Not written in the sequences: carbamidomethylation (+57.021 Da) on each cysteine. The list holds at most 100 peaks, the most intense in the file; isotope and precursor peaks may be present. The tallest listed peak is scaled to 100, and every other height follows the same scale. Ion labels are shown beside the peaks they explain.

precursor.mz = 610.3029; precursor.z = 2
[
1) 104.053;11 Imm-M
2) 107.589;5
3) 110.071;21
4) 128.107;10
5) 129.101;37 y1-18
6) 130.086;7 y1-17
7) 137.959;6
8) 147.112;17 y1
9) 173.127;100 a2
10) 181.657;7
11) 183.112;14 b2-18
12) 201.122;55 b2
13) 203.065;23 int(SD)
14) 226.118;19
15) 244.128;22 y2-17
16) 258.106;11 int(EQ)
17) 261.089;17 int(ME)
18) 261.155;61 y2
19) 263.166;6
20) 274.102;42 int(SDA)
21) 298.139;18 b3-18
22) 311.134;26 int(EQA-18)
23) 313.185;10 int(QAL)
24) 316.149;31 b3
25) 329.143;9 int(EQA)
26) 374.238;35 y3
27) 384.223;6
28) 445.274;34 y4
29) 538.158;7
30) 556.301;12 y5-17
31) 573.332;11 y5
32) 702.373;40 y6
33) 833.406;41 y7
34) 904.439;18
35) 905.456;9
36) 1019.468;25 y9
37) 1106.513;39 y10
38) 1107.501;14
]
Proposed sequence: ISDAMEQALNK (confident)
PTMs: none; Precursor mass error: -0.2 ppm; Intensity explained: 85%; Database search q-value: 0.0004; Observed mass: 1218.591 Da; Order not shown by the fragments: none

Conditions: The proteins had been digested by trypsin. Instrument of acquisition: Q Exactive. Where isotope peaks gave a fragment's charge, it was converted to its singly charged m/z.